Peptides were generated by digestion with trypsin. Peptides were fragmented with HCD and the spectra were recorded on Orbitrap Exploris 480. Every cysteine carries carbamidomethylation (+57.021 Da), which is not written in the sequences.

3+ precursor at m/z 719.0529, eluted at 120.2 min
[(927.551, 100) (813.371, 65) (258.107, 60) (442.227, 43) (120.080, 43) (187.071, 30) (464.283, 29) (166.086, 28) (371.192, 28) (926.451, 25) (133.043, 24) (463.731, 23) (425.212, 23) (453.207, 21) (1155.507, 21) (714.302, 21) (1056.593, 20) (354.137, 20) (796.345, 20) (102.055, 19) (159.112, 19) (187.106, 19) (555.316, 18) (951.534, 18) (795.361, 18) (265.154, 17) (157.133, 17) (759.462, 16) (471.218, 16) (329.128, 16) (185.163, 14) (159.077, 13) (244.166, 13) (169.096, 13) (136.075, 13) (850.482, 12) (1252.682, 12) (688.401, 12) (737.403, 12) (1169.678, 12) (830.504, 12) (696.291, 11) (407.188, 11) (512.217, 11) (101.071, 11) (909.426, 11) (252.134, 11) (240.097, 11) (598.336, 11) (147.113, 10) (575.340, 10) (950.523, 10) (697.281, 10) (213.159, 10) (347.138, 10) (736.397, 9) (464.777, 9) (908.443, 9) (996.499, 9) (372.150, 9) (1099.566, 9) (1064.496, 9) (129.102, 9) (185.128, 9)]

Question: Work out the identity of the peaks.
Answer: 147.113 = y(1) +K, 575.340 = y(5), 759.462 = y(7) +AI, 830.504 = y(8) +A, 927.551 = y(9) +P, 464.283 = y(9)²⁺, 1056.593 = y(10) +E, 1169.678 = y(11) +L, 187.071 = b(2) +DA, 258.107 = b(3) +A, 371.192 = b(4) +L, 442.227 = b(5) +A, 555.316 = b(6) +I, 1099.566 = b(11), 129.102 = y(1)-H2O, 240.097 = b(3)-H2O, 159.077 = a(2), 101.071 = imm Q, 102.055 = imm E

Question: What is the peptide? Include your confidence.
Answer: DAALAISESQLEPAAIDLTVK [0.99]
Likely interfering peptide: EQNVGGEVLCSVF [z=2] - 166.086 = y(1), 265.154 = y(2), 372.150 = b(3), 471.218 = b(4), 512.217 = y(4), 714.302 = b(7), 813.371 = b(8)